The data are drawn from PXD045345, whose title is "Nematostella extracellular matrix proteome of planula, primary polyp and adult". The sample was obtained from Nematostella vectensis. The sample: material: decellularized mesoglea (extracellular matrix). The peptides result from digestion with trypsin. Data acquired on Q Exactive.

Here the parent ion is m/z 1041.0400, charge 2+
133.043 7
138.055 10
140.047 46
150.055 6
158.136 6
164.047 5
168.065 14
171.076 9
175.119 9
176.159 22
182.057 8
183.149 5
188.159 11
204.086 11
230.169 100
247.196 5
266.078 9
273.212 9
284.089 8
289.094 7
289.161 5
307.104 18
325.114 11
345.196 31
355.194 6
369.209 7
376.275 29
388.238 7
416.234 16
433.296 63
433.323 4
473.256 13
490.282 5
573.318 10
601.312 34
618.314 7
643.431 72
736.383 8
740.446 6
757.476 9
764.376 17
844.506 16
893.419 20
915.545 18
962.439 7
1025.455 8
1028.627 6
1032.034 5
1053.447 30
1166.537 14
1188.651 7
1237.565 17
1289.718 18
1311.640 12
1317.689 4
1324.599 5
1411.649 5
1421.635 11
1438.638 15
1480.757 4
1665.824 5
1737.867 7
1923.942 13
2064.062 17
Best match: (tmt)-DAGQYEC(cam)IASNPIGK(tmt) (0.99)
Chemical formula: C84[13C]8H147N21[15N]2O29S
Mass error: -0.5 ppm
Intensity explained: 64%
Bonds covered: 13 of 14
Residues whose order the peaks leave open: P12-I13
Peak assignments: 230.169 cleaved tag; 643.431 y4; 433.296 y2; 601.312 b4; 345.196 b1; 1053.447 b7; 376.275 y1; 893.419 b6; 915.545 y7; 764.376 b5; 1237.565 b9; 416.234 b2; 844.506 y6; 1438.638 b11; 1166.537 b8; 473.256 b3; 1421.635 b11-NH3; 573.318 a4; 757.476 y5; 1025.455 a7; 736.383 a5; 1188.651 y9; 388.238 a2; 133.043 imm(C(cam)); 1028.627 y8; 740.446 y5-NH3; 1324.599 b10; 1665.824 y13; 1032.034 prec-H2O(2+); 1480.757 y11; 1317.689 y10